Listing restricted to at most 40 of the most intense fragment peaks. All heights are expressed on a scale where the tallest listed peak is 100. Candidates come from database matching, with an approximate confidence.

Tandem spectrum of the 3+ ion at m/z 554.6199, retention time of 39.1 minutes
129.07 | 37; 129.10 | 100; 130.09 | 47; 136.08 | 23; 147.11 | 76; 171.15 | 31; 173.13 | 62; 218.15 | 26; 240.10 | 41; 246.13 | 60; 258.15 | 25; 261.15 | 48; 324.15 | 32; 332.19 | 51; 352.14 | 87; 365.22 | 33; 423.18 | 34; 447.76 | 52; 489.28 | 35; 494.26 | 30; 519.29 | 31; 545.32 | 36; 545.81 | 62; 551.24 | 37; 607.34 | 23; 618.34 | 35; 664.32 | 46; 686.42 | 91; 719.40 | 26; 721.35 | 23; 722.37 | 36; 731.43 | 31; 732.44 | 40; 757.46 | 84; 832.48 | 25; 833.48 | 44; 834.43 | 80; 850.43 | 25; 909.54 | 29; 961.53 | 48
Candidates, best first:
1. TSNRPLMVIHHLDE | 0.50
2. DQLSKQQSEGDSVIK | 0.15
3. none of these | 0.35
Assignments for the first candidate: none made

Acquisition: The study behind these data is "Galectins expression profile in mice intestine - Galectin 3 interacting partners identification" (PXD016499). Material from Mus musculus was analysed. Sample conditions: strain: C57BL/6; material: jejunum enterocytes. Cleavage enzyme: trypsin. Method used for fragmentation: HCD.